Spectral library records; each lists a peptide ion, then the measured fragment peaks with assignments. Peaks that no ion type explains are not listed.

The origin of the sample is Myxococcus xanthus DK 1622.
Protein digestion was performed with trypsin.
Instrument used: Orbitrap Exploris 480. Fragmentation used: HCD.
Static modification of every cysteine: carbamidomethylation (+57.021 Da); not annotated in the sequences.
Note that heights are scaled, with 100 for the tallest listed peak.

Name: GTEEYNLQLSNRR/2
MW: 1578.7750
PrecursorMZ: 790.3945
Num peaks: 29
259.09 8 int EE
270.11 10 b3-18
399.15 6 b4-18
417.16 12 b4
428.24 5 y3-17
443.76 9 y7^2
500.78 5 y8^2
515.27 23 y4-17
532.30 5 y4
552.23 5 a5
580.22 5 b5
582.32 47 y9^2
628.35 22 y5-17
645.38 5 y5
646.84 41 y10^2
677.24 5 b6-17
711.36 5 y11^2
756.41 30 y6-17
761.88 5 y12^2
781.39 74 prec-18^2
781.89 100 prec-17^2
807.36 5 b7
869.49 14 y7-17
886.51 5 y7
918.38 6 b8-17
983.54 23 y8-17
1146.61 18 y9-17
1275.64 6 y10-17
1405.67 15 b12
P(correct): 0.99

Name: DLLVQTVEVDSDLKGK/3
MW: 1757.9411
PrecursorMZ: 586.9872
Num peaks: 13
342.20 41 b3
595.82 16 y11^2
647.37 15 y6
650.84 36 y12-18^2
651.33 100 y12-17^2
659.85 26 y12^2
709.38 31 y13^2
762.40 39 y7
765.93 28 y14^2
861.47 29 y8
990.51 57 y9
1089.58 29 y10
1190.63 44 y11
P(correct): 0.99